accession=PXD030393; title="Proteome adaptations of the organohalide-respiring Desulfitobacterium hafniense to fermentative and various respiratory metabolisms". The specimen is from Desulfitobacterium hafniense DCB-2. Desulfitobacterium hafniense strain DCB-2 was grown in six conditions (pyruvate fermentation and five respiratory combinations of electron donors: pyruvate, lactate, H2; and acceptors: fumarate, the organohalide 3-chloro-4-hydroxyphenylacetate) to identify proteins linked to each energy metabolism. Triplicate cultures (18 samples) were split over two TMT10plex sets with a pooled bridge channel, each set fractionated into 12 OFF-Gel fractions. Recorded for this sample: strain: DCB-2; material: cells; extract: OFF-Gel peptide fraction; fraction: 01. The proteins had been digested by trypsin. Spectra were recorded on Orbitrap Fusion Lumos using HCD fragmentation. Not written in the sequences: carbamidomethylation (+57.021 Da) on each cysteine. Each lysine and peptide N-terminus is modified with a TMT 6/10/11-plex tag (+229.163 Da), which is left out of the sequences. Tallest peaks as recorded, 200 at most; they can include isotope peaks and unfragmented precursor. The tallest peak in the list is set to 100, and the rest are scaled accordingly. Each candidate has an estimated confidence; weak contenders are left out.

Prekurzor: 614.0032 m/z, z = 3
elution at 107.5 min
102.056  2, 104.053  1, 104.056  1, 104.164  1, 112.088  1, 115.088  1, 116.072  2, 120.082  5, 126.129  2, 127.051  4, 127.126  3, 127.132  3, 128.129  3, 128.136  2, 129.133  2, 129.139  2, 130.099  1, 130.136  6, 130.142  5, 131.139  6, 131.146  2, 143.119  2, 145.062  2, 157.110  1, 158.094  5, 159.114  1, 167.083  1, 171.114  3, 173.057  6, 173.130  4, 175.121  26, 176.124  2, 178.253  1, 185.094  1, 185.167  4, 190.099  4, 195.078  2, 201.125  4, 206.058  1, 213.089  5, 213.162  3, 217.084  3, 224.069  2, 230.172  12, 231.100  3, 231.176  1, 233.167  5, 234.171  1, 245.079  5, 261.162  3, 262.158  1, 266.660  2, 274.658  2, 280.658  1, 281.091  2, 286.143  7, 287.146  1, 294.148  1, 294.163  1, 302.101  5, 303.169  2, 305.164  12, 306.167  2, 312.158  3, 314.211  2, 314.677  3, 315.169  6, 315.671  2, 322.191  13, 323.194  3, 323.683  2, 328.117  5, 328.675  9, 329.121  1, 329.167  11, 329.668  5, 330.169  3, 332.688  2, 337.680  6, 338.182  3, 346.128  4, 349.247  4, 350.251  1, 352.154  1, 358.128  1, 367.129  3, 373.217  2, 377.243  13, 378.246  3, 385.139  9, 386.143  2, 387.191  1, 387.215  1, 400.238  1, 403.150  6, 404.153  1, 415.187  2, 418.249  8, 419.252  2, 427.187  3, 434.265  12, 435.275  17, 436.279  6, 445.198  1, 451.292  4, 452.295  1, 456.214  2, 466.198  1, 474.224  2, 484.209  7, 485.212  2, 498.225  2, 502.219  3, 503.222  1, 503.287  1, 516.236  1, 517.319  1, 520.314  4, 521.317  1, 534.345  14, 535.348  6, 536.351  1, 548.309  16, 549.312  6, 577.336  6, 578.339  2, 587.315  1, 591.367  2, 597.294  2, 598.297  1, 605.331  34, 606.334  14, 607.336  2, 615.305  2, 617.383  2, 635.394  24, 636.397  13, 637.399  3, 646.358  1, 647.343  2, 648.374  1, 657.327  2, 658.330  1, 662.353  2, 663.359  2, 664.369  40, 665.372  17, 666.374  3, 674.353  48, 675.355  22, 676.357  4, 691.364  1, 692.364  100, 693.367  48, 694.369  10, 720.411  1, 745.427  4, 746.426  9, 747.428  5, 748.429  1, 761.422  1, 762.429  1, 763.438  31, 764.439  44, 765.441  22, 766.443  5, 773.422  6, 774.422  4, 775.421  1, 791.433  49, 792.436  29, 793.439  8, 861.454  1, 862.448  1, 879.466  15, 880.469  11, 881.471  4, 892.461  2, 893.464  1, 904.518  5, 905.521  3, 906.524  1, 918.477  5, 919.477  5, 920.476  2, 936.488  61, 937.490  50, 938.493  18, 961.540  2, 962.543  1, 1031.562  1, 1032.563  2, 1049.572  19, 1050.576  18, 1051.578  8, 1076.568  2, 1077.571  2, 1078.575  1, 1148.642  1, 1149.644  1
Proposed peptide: FGNGSVLGDETVLFR 99%
PTMs: only the fixed ones
Chemical formula: C80[13C]4H131N20[15N]O25
Error: +8.0 ppm
Bond coverage: 14 of 14
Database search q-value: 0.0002
Organism: Desulfitobacterium hafniense
Order not shown by the fragments: none
Fragment ions: imm. E 102.056, imm. R-17 112.088, imm. F 120.082, reporter 126.129, internal GS-18 127.051, reporter 127.126, reporter 127.132, reporter 128.129, reporter 128.136, reporter 129.133, reporter 129.139, reporter 130.136, reporter 130.142, reporter 131.139, reporter 131.146, internal LG-28 143.119, internal GS 145.062, y1-18 157.110, y1-17 158.094, internal LG 171.114, internal GD 173.057, internal TV-28 173.130, y1 175.121, y1 13C 176.124, internal VL-28 185.167, internal TV 201.125, internal ET-18 213.089, internal VL 213.162, internal DE-28 217.084, whole tag 230.172, internal ET 231.100, whole tag 13C 231.176, internal LF-28 233.167, internal LF-28 13C 234.171, internal DE 245.079, internal LF 261.162, internal LGD 286.143, internal LGD 13C 287.146, internal GDE 302.101, y2-17 305.164, y2-17 13C 306.167, internal ETV-18 312.158, internal TVL 314.211, y2 322.191, y2 13C 323.194, internal DET-18 328.117, internal DET-18 13C 329.121, internal ETV 330.169, internal DET 346.128, a1 349.247, a1 13C 350.251, b1 377.243, b1 13C 378.246, internal GDET 403.150, internal GDET 13C 404.153, internal LGDE 415.187, y3-17 418.249, y3-17 13C 419.252, b2 434.265, y3 435.275, y3 13C 436.279, internal DETV 445.198, y4-17 517.319, a3 520.314, a3 13C 521.317, y4 534.345, y4 13C 535.348, y4 13C2 536.351, b3 548.309, b3 13C 549.312, a4 577.336, a4 13C 578.339, b4-18 587.315, b4 605.331, b4 13C 606.334, b4 13C2 607.336, y5-18 617.383, y5 635.394, y5 13C 636.397, y5 13C2 637.399, a5 664.369, a5 13C 665.372, a5 13C2 666.374, b5-18 674.353, b5-18 13C 675.355, b5-18 13C2 676.357, b5 692.364, b5 13C 693.367, b5 13C2 694.369, y6-18 746.426, y6-18 13C 747.428, y6-18 13C2 748.429, a6 763.438, y6 764.439, y6 13C 765.441, y6 13C2 766.443, b6-18 773.422, b6-18 13C 774.422, b6-18 13C2 775.421, b6 791.433, b6 13C 792.436, b6 13C2 793.439, y7-18 861.454, y7 879.466, y7 13C 880.469, y7 13C2 881.471, b7 904.518, b7 13C 905.521, b7 13C2 906.524, y8-18 918.477, y8-18 13C 919.477, y8-18 13C2 920.476, y8 936.488, y8 13C 937.490, y8 13C2 938.493, b8 961.540, b8 13C 962.543, y9-18 1031.562, y9-18 13C 1032.563, y9 1049.572, y9 13C 1050.576, y9 13C2 1051.578, b9 1076.568, b9 13C 1077.571, b9 13C2 1078.575, y10 1148.642, y10 13C 1149.644